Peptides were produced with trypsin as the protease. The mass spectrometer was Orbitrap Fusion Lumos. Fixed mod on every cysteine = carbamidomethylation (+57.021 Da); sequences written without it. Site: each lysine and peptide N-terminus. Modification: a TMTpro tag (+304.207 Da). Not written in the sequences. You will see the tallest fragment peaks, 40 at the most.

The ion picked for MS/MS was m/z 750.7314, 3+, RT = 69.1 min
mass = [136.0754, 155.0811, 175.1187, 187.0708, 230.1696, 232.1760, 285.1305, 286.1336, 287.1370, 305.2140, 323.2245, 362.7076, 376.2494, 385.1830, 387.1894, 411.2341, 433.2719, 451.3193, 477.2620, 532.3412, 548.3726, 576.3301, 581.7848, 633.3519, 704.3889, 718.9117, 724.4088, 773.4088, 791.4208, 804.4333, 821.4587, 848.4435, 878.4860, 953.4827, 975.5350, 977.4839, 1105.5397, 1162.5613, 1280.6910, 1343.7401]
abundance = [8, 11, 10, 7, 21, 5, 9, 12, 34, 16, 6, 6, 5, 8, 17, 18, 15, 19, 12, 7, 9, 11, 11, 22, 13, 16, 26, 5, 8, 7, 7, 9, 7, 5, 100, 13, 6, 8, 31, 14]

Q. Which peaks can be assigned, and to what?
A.
175.1187 → y1
724.4088 → y7
362.7076 → y7++
821.4587 → y8
411.2341 → y8++
878.4860 → y9
975.5350 → y10
477.2620 → b2
576.3301 → b3
633.3519 → b4
704.3889 → b5
791.4208 → b6
848.4435 → b7
977.4839 → b8
1105.5397 → b9
1162.5613 → b10
804.4333 → y8-NH3
773.4088 → b6-H2O
155.0811 → int(PG)
187.0708 → int(GE)
305.2140 → whole tag

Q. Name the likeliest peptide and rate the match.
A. GDVGASGEQGIPGPPGPQGIR
How sure: 99%